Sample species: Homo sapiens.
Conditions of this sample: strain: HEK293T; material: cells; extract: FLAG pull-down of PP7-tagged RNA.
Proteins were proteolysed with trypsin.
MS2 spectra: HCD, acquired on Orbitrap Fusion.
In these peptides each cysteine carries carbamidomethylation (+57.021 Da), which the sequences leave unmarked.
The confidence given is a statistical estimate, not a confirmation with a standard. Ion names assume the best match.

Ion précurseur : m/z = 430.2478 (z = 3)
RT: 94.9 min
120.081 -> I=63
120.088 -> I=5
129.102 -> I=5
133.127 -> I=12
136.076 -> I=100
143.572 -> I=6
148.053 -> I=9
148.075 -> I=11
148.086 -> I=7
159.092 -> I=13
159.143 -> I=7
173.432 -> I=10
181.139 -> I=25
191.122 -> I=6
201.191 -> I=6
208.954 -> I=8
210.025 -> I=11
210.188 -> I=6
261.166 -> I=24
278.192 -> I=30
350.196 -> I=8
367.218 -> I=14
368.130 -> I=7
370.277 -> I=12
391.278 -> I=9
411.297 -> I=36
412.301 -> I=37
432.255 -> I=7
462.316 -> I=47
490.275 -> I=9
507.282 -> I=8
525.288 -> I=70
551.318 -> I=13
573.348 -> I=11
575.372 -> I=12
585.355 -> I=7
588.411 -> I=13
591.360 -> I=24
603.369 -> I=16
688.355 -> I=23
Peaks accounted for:
181.139 y1 +R(+6)
278.192 y2 +P
391.278 y3 +I
462.316 y4 +A
591.360 y5 +E
551.318 b5
261.166 y2-17
573.348 y5-18
120.081 imm. F
Suggested sequence: K(+4)FAEAFEAIPR(+6)
Posterior probability: 99%
Formula: C54[13C]6H87[2H]4N15O16
Calculated mass: 1287.7221 Da
Share of listed intensity explained: 33%
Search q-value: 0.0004
Species: Homo sapiens
Observed mass: 1287.722 Da
Residues whose order the peaks leave open: K1-A5